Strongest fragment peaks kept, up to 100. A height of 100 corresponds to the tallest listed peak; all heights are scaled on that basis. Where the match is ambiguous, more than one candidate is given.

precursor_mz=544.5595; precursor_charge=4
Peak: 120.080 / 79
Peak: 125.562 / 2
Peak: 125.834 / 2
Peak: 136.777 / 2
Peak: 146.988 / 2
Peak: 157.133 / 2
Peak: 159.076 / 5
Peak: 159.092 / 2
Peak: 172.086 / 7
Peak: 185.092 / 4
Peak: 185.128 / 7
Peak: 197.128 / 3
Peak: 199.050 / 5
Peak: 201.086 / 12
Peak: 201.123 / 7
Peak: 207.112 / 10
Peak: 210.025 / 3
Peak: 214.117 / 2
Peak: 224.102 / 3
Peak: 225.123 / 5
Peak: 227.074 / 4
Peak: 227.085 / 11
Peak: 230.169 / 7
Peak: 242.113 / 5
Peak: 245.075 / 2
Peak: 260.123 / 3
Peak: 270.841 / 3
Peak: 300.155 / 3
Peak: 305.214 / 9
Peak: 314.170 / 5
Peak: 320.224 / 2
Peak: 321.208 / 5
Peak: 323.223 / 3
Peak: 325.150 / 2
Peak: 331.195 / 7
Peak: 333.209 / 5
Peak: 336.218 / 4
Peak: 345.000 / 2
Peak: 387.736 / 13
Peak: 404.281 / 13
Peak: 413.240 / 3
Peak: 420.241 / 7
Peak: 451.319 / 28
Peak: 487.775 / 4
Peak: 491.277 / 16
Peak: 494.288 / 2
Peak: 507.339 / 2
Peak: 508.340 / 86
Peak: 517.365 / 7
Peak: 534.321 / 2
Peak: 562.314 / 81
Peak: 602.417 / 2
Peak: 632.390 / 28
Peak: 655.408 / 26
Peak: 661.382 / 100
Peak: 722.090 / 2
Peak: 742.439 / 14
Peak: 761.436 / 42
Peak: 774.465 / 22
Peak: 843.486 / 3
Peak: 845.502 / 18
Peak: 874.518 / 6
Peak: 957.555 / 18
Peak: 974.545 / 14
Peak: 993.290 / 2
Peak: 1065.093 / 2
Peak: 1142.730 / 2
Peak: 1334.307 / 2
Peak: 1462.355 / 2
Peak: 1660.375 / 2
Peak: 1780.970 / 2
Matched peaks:
m/z 120.08: F immonium
m/z 157.13: int LA-CO
m/z 159.08: int TG
m/z 185.13: int LA
m/z 201.09: int AE
m/z 201.12: int VT
m/z 242.11: int TGT-H2O
m/z 260.12: int TGT
m/z 300.16: int AEV
m/z 305.21: whole tag
m/z 314.17: int LAE
m/z 413.24: y5-H2O 2+
m/z 420.24: b1
m/z 451.32: y1
m/z 491.28: b2
m/z 508.34: y2
m/z 534.32: a3
m/z 562.31: b3
m/z 655.41: y3
m/z 661.38: b4
m/z 742.44: y4
m/z 774.47: b5
m/z 843.49: y5
m/z 845.50: b6
m/z 974.55: b7
Interpretation: [+304.2071]-DAAVLAEVTGTTSFGK[+304.2071] (0.99)
PTMs: a TMTpro tag on the N-terminus and a TMTpro tag on K16; Monoisotopic mass: 2174.2080 Da; Share of listed intensity explained: 68%; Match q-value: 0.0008; Neutral mass: 2174.209 Da; Residues the ladder does not order: V8-T11

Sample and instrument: Proteolysis was carried out with trypsin. These spectra were measured on Orbitrap Exploris 480. Multiply charged fragments may be listed at their singly charged m/z, since the data were charge-deconvoluted.